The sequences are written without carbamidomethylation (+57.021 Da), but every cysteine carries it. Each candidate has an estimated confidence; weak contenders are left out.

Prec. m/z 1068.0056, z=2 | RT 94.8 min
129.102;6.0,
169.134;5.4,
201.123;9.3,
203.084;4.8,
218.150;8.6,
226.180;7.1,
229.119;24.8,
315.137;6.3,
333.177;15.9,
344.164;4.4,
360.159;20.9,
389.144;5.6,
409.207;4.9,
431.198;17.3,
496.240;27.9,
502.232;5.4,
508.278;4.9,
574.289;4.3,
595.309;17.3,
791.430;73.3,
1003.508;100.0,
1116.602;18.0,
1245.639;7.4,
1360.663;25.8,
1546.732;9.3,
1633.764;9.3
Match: DLMAASWDELPDPVVYDAK
Chance of being right: 99%
Runners-up: none in contention
Modifications: none
Theoretical neutral mass: 2133.9929 Da
Intensity explained: 95%
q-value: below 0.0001
Protein: Succinate dehydrogenase subunit 5, mitochondrial (A0A3Q7GAH8)
Location: 93-111
Annotation: 218.15 -> y2, 333.18 -> y3, 496.24 -> y4, 595.31 -> y5, 791.43 -> y7, 1003.51 -> y9, 1116.60 -> y10, 1245.64 -> y11, 1360.66 -> y12, 1546.73 -> y13, 1633.76 -> y14, 229.12 -> b2, 360.16 -> b3, 431.20 -> b4, 502.23 -> b5, 129.10 -> y1-H2O, 201.12 -> a2, 203.08 -> internal-MA, 389.14 -> internal-SWD, 409.21 -> internal-PDPV, 508.28 -> internal-PDPVV, 574.29 -> internal-PVVYD

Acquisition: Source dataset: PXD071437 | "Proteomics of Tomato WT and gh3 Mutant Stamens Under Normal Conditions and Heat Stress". Sample from Solanum lycopersicum. Sample conditions: strain: Micro-Tom; material: stamens from 10 mm floral buds. Cleaved with trypsin. Instrument | Q Exactive.